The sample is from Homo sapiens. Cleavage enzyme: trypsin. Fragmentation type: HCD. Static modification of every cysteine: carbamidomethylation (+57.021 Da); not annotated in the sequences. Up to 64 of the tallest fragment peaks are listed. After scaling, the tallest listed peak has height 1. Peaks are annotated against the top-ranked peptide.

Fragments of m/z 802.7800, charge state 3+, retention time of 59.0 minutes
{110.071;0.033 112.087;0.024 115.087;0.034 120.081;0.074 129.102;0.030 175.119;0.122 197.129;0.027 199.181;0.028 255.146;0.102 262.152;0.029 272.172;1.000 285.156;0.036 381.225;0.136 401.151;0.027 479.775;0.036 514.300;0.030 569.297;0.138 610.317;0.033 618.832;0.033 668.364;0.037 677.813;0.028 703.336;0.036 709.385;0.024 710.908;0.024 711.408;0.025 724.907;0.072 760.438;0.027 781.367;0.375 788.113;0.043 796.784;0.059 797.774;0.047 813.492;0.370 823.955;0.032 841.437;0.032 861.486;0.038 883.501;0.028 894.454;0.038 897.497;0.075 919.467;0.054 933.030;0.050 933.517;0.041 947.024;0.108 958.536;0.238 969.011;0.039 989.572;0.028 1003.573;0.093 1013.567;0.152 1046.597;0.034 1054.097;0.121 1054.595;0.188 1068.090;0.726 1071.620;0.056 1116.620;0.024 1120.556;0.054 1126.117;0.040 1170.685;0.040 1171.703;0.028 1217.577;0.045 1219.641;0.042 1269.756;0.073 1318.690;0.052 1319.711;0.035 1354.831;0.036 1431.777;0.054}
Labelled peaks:
ion	m/z
immonium R-17	112.087
immonium F	120.081
y1	175.119
a2	197.129
y2-17	255.146
y2	272.172
b3	381.225
int(PGMD)	401.151
y8^2+	479.775
y4	514.300
b10^2+	569.297
b11-17^2+	610.317
b11^2+	618.832
b12^2+	668.364
b13^2+	724.907
y6	760.438
b7	781.367
p-18^3+	796.784
y14^2+	813.492
b15^2+	823.955
y7	861.486
b8	894.454
b16^2+	897.497
b17^2+	947.024
y8	958.536
b18^2+	1003.573
y18^2+	1013.567
y9-17	1054.595
b19^2+	1068.090
y9	1071.620
b20^2+	1116.620
b10-17	1120.556
y10	1170.685
b11-17	1219.641
y11	1269.756
b12-17	1318.690
b13-17	1431.777
Peptide: (-17.03)-QLRPGMDLSRVVLPTFVLEPR
Confidence: good, 90%
Elemental formula: C109H180N30O29S
Monoisotopic mass: 2405.3253 Da
Error: -3.0 ppm
From protein: Oxysterol-binding protein-related protein 5 (OSBPL5, Q9H0X9)
Residues: 377-397
Residues whose order the peaks leave open: Q1-R3, P4-D7, S9-R10